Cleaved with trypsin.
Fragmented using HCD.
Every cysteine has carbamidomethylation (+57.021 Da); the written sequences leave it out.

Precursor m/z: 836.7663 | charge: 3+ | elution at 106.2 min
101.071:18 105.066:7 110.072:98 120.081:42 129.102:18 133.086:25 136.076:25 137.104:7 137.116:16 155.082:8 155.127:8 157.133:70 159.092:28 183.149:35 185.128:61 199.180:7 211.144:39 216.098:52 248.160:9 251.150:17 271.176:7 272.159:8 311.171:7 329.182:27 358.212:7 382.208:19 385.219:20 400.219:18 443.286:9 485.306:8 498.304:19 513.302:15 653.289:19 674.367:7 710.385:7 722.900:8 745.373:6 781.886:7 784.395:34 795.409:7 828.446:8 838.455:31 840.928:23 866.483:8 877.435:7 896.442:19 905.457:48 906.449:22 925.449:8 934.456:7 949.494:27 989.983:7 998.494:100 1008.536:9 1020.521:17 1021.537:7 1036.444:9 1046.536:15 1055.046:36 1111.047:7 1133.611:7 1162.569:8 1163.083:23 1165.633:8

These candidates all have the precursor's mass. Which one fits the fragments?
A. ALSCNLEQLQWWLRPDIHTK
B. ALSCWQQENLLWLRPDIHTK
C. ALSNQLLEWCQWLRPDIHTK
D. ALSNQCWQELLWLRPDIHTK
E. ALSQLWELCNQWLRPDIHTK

E fits best. b and y ion matches: 9 for A, 9 for B, 9 for C, 9 for D and 16 for E.

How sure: 0.99
Assigned peaks: Q immonium (101.071), H immonium (110.072), y1-H2O (129.102), a2 (157.133), W immonium (159.092), b2 (185.128), internal SQ (216.098), y2 (248.160), internal IH (251.150), b3 (272.159), internal LSQ-H2O (311.171), internal LSQ (329.182), b4-H2O (382.208), y3 (385.219), b4 (400.219), a5 (485.306), y4 (498.304), b5 (513.302), y6 (710.385), y12++ (784.395), y13++ (840.928), y7 (866.483), y14-H2O++ (896.442), y14++ (905.457), y15-NH3++ (989.983), y15++ (998.494), y16-NH3++ (1046.536), y16++ (1055.046), y18++ (1162.569), y9 (1165.633)